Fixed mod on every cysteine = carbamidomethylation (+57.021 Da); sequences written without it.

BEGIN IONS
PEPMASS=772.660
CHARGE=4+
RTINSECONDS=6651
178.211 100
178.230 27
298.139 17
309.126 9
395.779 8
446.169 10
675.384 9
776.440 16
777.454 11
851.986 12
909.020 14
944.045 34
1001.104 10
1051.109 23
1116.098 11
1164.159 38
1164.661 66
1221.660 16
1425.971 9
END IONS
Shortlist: {"DSLSGWDPETLALLLREELQAYK[GG]AVR": 0.60}
Neutral mass: 3086.611 Da
Explained peaks:
- 851.986: y_13^2
- 944.045: y_15^2
- 1051.109: y_17^2
- 1164.159: y_19^2
- 776.440: y_19^3
- 298.139: b_3-H2O
- 446.169: internal-SGWD
- 1164.661: y_19^2+i

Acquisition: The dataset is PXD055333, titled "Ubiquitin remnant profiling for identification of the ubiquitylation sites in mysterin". Sample organism: Homo sapiens. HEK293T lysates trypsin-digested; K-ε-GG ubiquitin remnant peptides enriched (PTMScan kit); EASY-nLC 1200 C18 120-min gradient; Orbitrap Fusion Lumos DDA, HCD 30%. Sample conditions: strain: HEK293T; material: cells; genotype: mysterin RING finger mutant (H4014N) overexpression; extract: K-ε-GG ubiquitin remnant peptide enrichment. Enzyme used for proteolysis: trypsin. Fragment spectra were generated by HCD and measured on Orbitrap Fusion Lumos.